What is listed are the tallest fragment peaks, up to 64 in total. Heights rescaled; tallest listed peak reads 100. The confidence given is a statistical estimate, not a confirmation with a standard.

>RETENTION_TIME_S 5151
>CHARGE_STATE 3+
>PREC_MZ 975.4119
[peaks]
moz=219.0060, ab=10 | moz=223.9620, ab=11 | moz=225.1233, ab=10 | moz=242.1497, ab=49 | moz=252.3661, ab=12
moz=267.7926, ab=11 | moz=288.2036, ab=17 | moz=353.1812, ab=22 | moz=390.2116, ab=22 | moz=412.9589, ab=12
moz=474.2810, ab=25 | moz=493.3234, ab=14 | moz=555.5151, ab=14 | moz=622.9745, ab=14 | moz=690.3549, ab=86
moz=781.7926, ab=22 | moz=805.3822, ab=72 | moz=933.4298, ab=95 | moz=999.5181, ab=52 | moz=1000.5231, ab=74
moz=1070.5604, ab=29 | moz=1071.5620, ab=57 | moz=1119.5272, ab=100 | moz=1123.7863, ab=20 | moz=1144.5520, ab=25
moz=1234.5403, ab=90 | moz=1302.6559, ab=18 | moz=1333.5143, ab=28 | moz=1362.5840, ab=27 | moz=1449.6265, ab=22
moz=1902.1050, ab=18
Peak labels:
m/z 288.2036: y2 +IR
m/z 474.2810: y3 +W
m/z 690.3549: y5 +SE
m/z 805.3822: y6 +D
m/z 933.4298: y7 +Q
m/z 1119.5272: y8 +W
m/z 1234.5403: y9 +D
m/z 1362.5840: y10 +Q
m/z 1449.6265: y11 +S
m/z 242.1497: b2 +LQ
m/z 1333.5143: y21-NH3²⁺
m/z 225.1233: b2-NH3
m/z 353.1812: b3-NH3
Leading candidate: LQQEFHC(cam)C(cam)GSNNSQDWQDSEWIR - 0.90
Modifications: carbamidomethylation on C7 and carbamidomethylation on C8
Elemental formula: C122H174N38O43S2
Precursor mass error: +3.4 ppm
Bonds covered: 10 of 22
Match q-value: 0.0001
Order not shown by the fragments: L1-Q2, Q3-N12, S19-E20, I22-R23

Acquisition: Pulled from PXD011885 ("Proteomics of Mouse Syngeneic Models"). Organism: Mus musculus. Lysis in 100 mM sodium carbonate; 20,000 g pellet as membrane fraction solubilised in RIPA; FASP digestion with trypsin/LysC; nano-LC C18 EASY-Spray column on Q Exactive, label-free (LFQ). Conditions of this sample: strain: 4T1; tumor type: breast cancer; extract: membrane-enriched fraction. Proteins were subjected to digestion with trypsin. Spectra from Q Exactive, fragmentation method HCD.